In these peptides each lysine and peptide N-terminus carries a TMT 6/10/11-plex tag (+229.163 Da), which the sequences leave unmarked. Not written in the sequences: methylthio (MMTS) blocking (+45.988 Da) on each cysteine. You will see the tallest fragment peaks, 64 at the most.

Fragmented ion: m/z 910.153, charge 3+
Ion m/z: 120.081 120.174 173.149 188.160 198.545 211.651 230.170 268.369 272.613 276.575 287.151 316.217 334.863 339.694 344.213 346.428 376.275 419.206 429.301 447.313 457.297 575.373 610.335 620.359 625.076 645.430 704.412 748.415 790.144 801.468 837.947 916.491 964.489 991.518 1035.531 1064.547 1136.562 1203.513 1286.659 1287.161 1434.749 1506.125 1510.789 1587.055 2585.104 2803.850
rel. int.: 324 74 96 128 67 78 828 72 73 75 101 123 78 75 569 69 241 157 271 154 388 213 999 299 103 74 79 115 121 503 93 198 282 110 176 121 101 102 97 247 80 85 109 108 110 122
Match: NLYQSEAFLVDFRDPEQAK - 99%
Calculated monoisotopic mass: 2727.4274 Da; Intensity explained: 68%; Measured neutral mass: 2727.437 Da
Assigned peaks:
- 120.08: imm(F)
- 230.17: whole tag
- 316.22: a1
- 344.21: b1
- 376.28: y1
- 419.21: DFR internal
- 429.30: a2
- 447.31: y2
- 457.30: b2
- 575.37: y3
- 610.34: y8^2
- 620.36: b3
- 704.41: y4
- 748.42: b4
- 801.47: y5
- 916.49: y6
- 964.49: b6
- 1035.53: b7

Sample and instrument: Sample: Oryctolagus cuniculus. Recorded for this sample: strain: New Zealand White; material: left ventricular myocardium; tmt channels: daunorubicin-treated and saline control, 3 animals each. Digest: trypsin. The instrument was Q Exactive, and the fragmentation method was HCD.